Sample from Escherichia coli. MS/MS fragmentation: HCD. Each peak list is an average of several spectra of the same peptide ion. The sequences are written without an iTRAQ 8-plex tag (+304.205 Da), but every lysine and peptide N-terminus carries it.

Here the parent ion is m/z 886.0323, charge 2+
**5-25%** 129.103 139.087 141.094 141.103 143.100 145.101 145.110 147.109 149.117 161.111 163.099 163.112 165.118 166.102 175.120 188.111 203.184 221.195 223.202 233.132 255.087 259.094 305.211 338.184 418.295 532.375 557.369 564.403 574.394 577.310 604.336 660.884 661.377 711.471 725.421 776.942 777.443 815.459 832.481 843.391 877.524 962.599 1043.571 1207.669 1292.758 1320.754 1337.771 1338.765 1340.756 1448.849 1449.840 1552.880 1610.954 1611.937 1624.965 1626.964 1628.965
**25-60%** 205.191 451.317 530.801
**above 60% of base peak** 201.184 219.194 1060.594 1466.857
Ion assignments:
451.317,y1 +K
564.403,y2 +L
711.471,y3 +F
418.295,b1 +L
574.394,b2 +R
832.481,b4 +EE
1060.594,b6 +LD
530.801,b6^2
1207.669,b7 +F
604.336,b7^2
1320.754,b8 +L
660.884,b8^2
557.369,b2-17
815.459,b4-17
1043.571,b6-17
1292.758,a8
877.524,prec-17^2
305.211,tag ion
661.377,b8^2 iso1
Top candidate: LREELDFLK (firm)
Bonds covered: 6 of 8 | Stretches of unproven order: L5-D6